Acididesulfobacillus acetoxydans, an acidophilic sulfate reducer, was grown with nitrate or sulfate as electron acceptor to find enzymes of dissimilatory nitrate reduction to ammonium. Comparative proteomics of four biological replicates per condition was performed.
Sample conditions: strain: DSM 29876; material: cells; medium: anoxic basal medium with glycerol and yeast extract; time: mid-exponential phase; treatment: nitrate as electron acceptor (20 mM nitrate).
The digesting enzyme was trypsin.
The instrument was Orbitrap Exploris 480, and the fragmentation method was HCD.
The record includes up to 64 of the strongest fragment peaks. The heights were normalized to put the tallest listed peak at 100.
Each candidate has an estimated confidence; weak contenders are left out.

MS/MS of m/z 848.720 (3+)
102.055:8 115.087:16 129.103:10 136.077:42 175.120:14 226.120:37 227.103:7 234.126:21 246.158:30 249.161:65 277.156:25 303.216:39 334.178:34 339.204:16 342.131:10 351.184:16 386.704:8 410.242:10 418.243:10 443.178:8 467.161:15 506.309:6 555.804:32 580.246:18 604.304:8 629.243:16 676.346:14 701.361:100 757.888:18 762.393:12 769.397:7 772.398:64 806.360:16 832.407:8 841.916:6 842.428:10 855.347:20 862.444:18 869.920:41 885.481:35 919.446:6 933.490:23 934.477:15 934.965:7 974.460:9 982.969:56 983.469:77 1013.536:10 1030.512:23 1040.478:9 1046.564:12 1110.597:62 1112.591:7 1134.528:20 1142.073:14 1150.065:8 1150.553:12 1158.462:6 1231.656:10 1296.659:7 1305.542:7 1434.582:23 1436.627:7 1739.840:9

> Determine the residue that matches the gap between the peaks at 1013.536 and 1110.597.
Gap of 97.061 observed, consistent with residue mass 97.053 for proline (P).

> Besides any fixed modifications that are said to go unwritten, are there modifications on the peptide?
No reportable modification.

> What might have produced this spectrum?
LYGMDPEPDETGEPQIAPADDKR [90%]

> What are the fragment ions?
E immonium	102.055
Y immonium	136.077
y1	175.120
PQ internal	226.120
PE internal	227.103
a2	249.161
b2	277.156
y2	303.216
b3	334.178
PQI internal	339.204
DPE internal	342.131
y6^2	351.184
y7^2	386.704
PQIA internal	410.242
y3	418.243
PDET internal	443.178
YGMD internal	467.161
y10^2	555.804
b5	580.246
y5	604.304
PDETGE internal	629.243
y6	701.361
y7	772.398
y16^2	869.920
y8	885.481
y18-NH3^2	974.460
y18^2	982.969
y18^2 isotope	983.469
y9	1013.536
y19^2	1040.478
y10	1110.597
y12	1296.659
b12	1305.542
b13	1434.582
Another precursor seems to contribute: NFPNREGSKPGEGQIASVALMDAR (3+), giving y2 246.158, y6 676.346, y8 862.444, y9 933.490, b9 1030.512, y10 1046.564, y12 1231.656